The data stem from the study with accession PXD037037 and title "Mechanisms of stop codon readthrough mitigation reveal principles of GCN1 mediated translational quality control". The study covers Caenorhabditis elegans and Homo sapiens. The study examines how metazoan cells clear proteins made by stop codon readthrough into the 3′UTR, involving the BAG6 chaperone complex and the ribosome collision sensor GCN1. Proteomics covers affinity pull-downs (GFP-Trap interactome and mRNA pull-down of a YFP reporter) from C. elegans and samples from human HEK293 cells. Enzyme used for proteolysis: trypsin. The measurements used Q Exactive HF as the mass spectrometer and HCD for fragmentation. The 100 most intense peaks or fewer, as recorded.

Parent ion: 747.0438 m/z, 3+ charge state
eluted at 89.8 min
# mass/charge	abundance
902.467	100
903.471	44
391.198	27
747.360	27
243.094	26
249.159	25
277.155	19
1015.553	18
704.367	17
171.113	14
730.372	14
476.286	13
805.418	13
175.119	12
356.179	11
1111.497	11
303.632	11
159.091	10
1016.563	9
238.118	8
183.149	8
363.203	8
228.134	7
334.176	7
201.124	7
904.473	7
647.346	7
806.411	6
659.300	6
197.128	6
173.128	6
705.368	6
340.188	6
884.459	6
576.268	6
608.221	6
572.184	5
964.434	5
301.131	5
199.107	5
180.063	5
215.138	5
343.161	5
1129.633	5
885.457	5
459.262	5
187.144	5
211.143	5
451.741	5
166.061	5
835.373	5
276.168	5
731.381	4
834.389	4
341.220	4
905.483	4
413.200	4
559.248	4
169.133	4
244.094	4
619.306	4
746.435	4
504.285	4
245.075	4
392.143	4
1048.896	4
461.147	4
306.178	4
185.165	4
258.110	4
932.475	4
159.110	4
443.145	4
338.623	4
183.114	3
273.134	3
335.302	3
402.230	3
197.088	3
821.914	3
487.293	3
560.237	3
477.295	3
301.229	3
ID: YLVQDTDEFILPTGANK(cm)TR (0.70)
Assigned peaks:
  171.113 int. PT-CO
  175.119 y1
  183.149 int. LP-CO
  199.107 int. PT
  211.143 int. LP
  228.134 int. VQ
  244.094 int. QD
  245.075 int. DE
  249.159 a2
  276.168 y2
  277.155 b2
  341.220 int. LVQ
  343.161 int. VQD
  392.143 int. DEF
  451.741 y8²⁺
  476.286 a4
  504.285 b4
  619.306 b5
  647.346 y5
  704.367 y6
  705.368 y6 isotope
  805.418 y7
  835.373 b7
  884.459 y8-H2O
  885.457 y8-H2O isotope
  902.467 y8
  903.471 y8 isotope
  904.473 y8 2nd isotope
  905.483 y8 3rd isotope
  932.475 y16²⁺
  964.434 b8
  1015.553 y9
  1016.563 y9 isotope
  1111.497 b9